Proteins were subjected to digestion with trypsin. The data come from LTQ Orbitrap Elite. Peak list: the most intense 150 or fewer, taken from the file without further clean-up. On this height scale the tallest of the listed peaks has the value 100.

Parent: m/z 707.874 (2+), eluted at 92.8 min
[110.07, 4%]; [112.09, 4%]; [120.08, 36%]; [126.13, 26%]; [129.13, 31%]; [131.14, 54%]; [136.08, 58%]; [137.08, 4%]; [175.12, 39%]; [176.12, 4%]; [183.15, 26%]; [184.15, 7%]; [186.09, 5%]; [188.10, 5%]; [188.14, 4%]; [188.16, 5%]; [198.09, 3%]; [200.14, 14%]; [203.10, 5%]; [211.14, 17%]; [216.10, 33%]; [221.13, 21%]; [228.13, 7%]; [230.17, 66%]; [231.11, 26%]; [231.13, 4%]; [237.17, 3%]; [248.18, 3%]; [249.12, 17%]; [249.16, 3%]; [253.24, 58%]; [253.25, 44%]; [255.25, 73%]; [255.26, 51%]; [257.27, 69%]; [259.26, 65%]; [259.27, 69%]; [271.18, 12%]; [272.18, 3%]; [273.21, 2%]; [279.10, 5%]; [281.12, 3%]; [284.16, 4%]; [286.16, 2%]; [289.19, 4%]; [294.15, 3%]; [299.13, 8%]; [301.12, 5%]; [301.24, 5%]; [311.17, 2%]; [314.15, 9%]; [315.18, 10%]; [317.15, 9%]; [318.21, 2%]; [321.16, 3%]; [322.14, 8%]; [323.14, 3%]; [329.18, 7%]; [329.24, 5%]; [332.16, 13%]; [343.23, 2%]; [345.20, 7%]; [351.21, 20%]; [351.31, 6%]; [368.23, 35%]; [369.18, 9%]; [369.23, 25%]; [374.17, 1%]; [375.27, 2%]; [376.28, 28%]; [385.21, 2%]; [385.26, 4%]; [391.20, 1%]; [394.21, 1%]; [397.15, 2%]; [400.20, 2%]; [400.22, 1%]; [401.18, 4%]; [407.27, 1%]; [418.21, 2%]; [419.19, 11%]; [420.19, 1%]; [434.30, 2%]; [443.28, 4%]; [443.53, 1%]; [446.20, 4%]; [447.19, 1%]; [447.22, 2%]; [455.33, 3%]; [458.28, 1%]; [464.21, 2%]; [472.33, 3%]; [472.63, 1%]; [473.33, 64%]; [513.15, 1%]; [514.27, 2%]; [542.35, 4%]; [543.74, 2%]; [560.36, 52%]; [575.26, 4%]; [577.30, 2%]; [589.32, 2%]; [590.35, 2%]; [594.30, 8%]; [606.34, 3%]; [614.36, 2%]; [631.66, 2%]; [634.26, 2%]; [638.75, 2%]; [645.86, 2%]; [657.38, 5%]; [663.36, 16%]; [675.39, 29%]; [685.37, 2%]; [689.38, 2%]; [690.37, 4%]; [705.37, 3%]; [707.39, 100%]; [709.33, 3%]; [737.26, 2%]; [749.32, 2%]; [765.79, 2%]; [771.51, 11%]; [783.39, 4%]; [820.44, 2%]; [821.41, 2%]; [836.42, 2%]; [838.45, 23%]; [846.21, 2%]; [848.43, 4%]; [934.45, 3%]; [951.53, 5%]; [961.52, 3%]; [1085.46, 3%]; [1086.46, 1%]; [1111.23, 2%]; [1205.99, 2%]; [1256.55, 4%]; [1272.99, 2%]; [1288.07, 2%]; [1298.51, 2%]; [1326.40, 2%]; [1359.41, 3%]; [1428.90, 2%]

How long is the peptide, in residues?
Number of residues: 10.

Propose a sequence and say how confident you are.
#1 FTTNLYDSPK[TMT6plex], probability 0.99

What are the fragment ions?
F immonium at 120.08, reporter ion at 126.13, reporter ion at 129.13, reporter ion at 131.14, Y immonium at 136.08, Y immonium isotope at 137.08, a2 at 221.13, intact tag at 230.17, b2-H2O at 231.11, b2 at 249.12, internal TTN-H2O at 299.13, internal TNL-H2O at 311.17, internal TTN at 317.15, internal TNL at 329.18, b3-H2O at 332.16, y1 at 376.28, internal NLY at 391.20, b4-H2O at 446.20, b4-NH3 at 447.19, b4 at 464.21, y2 at 473.33, y3-H2O at 542.35, y3 at 560.36, b5 at 577.30, y4-H2O at 657.38, y4 at 675.39, y5-H2O at 820.44, y5 at 838.45, y6 at 951.53